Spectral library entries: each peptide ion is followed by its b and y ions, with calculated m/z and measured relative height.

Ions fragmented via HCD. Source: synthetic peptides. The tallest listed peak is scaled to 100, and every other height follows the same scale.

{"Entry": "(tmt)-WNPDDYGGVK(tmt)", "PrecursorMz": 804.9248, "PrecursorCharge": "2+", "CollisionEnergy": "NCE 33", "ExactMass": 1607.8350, "mass_to_charge": [376.276,416.250,475.344,530.292,532.366,540.282,589.387,597.304,627.345,742.372,752.450,857.399,867.477,982.504,1020.462,1077.484,1079.557,1134.505,1193.600,1233.574], "intensity": [69,77,12,100,20,3,37,2,5,37,86,73,40,7,7,5,62,10,25,9], "label": ["y_1","b_1","y_2","b_2","y_3","y_8^2+","y_4","y_9^2+","b_3","b_4","y_5","b_5","y_6","y_7","b_6","b_7","y_8","b_8","y_9","b_9"]}

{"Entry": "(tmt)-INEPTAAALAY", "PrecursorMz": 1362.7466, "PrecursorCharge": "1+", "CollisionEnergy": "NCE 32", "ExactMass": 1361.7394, "mass_to_charge": [343.254,457.297,586.340,683.393,777.414,784.440,855.477,926.514,997.552,1110.636,1181.673], "intensity": [22,25,83,12,5,26,57,88,100,73,45], "label": ["b_1","b_2","b_3","b_4","y_8","b_5","b_6","b_7","b_8","b_9","b_10"]}

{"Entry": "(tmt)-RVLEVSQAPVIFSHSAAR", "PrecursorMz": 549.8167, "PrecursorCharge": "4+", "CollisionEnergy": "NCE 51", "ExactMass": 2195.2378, "mass_to_charge": [175.119,193.639,243.174,246.156,271.146,299.716,314.662,317.193,364.237,386.271,388.196,404.225,413.771,457.287,485.340,521.316,541.284,556.835,598.424,605.361,628.316,654.896,711.438,727.466,775.385,826.535,888.469,913.567,987.537,1041.625,1112.662], "intensity": [36,4,2,5,6,5,2,10,50,7,1,35,18,38,2,100,14,33,3,5,21,1,8,19,16,7,6,18,2,11,8], "label": ["y_1","b_1^2+","b_2^2+","y_2","y_5^2+","b_3^2+","y_6^2+","y_3","b_4^2+","b_1","y_7^2+","y_4","b_5^2+","b_6^2+","b_2","b_7^2+","y_5","b_8^2+","b_3","b_9^2+","y_6","b_10^2+","b_11^2+","b_4","y_7","b_5","y_8","b_6","y_9","b_7","b_8"]}

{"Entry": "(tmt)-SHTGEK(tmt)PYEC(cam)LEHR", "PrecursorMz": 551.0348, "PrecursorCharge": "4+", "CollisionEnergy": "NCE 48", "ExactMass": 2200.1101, "mass_to_charge": [175.119,227.634,278.158,306.669,312.178,317.202,366.882,371.190,441.220,454.261,549.819,554.305,555.309,612.330,714.335,741.373,843.378,1006.441,1103.494], "intensity": [100,44,26,20,83,70,9,15,20,70,24,24,17,14,31,19,15,11,9], "label": ["y_1","b_2^2+","b_3^2+","b_4^2+","y_2","b_1","b_6^3+","b_5^2+","y_3","b_2","b_6^2+","y_4","b_3","b_4","y_5","b_5","y_6","y_7","y_8"]}

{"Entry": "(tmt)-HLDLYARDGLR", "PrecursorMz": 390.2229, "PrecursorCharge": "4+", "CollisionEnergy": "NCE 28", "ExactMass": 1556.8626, "mass_to_charge": [175.119,184.118,240.660,288.203,298.174,308.680,344.198,345.224,354.716,366.880,367.229,397.888,405.222,424.230,425.730,460.251,480.313,482.272,539.786,595.340,596.328,635.841,708.424], "intensity": [11,22,4,1,58,1,20,16,5,1,97,3,3,1,64,5,4,87,100,14,14,2,3], "label": ["y_1","b_1^2+","b_2^2+","y_2","b_3^2+","y_5^2+","y_6^2+","y_3","b_4^2+","b_7^3+","b_1","y_10^3+","b_8^3+","b_9^3+","y_7^2+","y_4","b_2","y_8^2+","y_9^2+","b_3","y_10^2+","b_9^2+","b_4"]}

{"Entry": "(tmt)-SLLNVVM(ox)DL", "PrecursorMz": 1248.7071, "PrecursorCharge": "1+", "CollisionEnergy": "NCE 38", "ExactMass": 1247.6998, "mass_to_charge": [317.202,430.286,543.370,657.413,756.482,855.550], "intensity": [34,48,45,100,44,16], "label": ["b_1","b_2","b_3","b_4","b_5","b_6"]}

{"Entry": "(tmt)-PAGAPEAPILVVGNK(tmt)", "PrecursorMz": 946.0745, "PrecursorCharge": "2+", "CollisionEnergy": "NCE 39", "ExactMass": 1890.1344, "mass_to_charge": [327.223,376.276,398.260,455.282,490.319,526.319,547.340,623.371,646.409,745.477,752.414,823.451,858.561,920.504,1033.588,1068.698,1139.735,1146.672,1245.740,1344.809,1365.830], "intensity": [5,78,40,100,15,91,46,6,38,16,58,58,15,7,18,15,5,12,5,2,8], "label": ["b_1","y_1","b_2","b_3","y_2","b_4","y_3","b_5","y_4","y_5","b_6","b_7","y_6","b_8","b_9","y_8","y_9","b_10","b_11","b_12","y_11"]}

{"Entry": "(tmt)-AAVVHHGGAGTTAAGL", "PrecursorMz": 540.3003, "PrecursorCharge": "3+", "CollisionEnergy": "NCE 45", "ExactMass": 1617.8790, "mass_to_charge": [132.102,189.123,260.160,301.207,354.224,372.244,422.753,451.264,471.313,479.775,515.293,543.804,570.381,594.328,644.852,707.440,844.499], "intensity": [64,56,5,11,9,33,24,37,74,58,35,35,100,5,3,68,3], "label": ["y_1","y_2","y_3","b_1","b_5^2+","b_2","b_6^2+","b_7^2+","b_3","b_8^2+","b_9^2+","b_10^2+","b_4","b_11^2+","b_12^2+","b_5","b_6"]}

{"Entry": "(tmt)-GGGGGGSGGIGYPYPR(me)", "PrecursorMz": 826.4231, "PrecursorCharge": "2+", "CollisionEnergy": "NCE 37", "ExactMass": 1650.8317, "mass_to_charge": [189.135,286.187,287.192,344.213,401.235,449.251,458.256,515.278,546.303,572.299,659.331,716.352,766.388,773.374,886.458,943.479,1080.547,1106.543,1366.659], "intensity": [80,74,83,34,28,5,32,32,60,24,20,25,14,100,36,79,82,35,8], "label": ["y_1","y_2","b_1","b_2","b_3","y_3","b_4","b_5","y_4","b_6","b_7","b_8","y_6","b_9","b_10","b_11","y_10","b_12","b_14"]}

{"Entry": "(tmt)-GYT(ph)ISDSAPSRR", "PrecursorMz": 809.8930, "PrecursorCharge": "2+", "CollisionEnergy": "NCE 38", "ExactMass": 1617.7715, "mass_to_charge": [175.119,287.192,331.220,450.255,494.762,515.305,586.342,673.374,788.401,875.433,946.412,988.517], "intensity": [100,17,3,22,2,6,4,33,3,6,4,7], "label": ["y_1","b_1","y_2","b_2","y_9^2+","y_4","y_5","y_6","y_7","y_8","b_6","y_9"]}

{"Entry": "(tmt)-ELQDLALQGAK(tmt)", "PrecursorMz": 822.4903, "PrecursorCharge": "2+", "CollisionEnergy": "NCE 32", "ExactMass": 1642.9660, "mass_to_charge": [359.213,376.276,447.313,472.297,504.334,600.355,632.393,643.388,715.382,745.477,816.514,828.466,899.504,929.598,1012.588,1044.625,1140.646,1172.684,1197.668,1268.705,1285.768], "intensity": [54,37,13,30,53,24,38,4,100,34,33,38,53,43,31,19,23,16,8,10,16], "label": ["b_1","y_1","y_2","b_2","y_3","b_3","y_4","y_10^2+","b_4","y_5","y_6","b_5","b_6","y_7","b_7","y_8","b_8","y_9","b_9","b_10","y_10"]}

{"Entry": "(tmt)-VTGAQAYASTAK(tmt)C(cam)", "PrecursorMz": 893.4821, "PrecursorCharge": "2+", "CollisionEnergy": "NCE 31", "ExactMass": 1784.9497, "mass_to_charge": [329.239,430.286,487.308,536.306,558.345,607.344,686.403,708.391,757.441,795.423,804.461,866.460,920.504,991.541,1029.524,1078.573,1100.561,1179.621,1228.619,1250.658,1299.656,1356.678,1457.726], "intensity": [64,24,15,25,27,21,33,18,33,32,100,39,29,17,26,8,25,5,11,5,3,9,19], "label": ["b_1","b_2","b_3","y_2","b_4","y_3","b_5","y_4","b_6","y_5","b_12^2+","y_6","b_7","b_8","y_7","b_9","y_8","b_10","y_9","b_11","y_10","y_11","y_12"]}

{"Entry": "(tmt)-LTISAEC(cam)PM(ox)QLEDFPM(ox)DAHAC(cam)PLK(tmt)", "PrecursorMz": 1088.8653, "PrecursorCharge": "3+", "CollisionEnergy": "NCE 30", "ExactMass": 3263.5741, "mass_to_charge": [343.254,376.276,444.302,477.773,489.360,513.292,557.386,570.805,586.413,644.418,692.849,715.455,746.443,766.384,817.480,823.897,844.498,888.418,954.539,1004.528,1008.990,1025.576,1131.034,1140.603,1224.558,1248.617,1287.639,1376.675,1384.691,1489.759,1531.760,1618.802,1646.787,1775.829,1880.897], "intensity": [15,33,15,15,2,15,19,5,67,18,39,18,61,30,52,5,56,5,32,100,2,20,4,9,4,12,3,9,24,4,5,5,4,3,7], "label": ["b_1","y_1","b_2","y_6^2+","y_2","y_7^2+","b_3","y_8^2+","y_3","b_4","y_10^2+","b_5","y_4","y_11^2+","y_5","y_12^2+","b_6","y_13^2+","y_6","b_7","y_15^2+","y_7","y_17^2+","y_8","b_19^2+","b_9","y_9","b_10","y_10","b_11","y_11","b_12","y_12","y_13","b_14"]}

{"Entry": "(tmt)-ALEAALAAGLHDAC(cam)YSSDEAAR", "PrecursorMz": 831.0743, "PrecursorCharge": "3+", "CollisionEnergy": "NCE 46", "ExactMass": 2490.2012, "mass_to_charge": [175.119,246.156,301.207,317.193,414.291,446.236,543.334,561.263,614.371,648.295,681.883,685.408,735.327,798.492,869.529,898.390,940.567,997.588,1058.421,1110.672,1129.458,1244.485], "intensity": [36,4,28,16,18,34,46,4,68,3,2,100,8,34,22,5,9,11,6,1,10,8], "label": ["y_1","y_2","b_1","y_3","b_2","y_4","b_3","y_5","b_4","y_6","b_12^2+","b_5","y_7","b_6","b_7","y_8","b_8","b_9","y_9","b_10","y_10","y_11"]}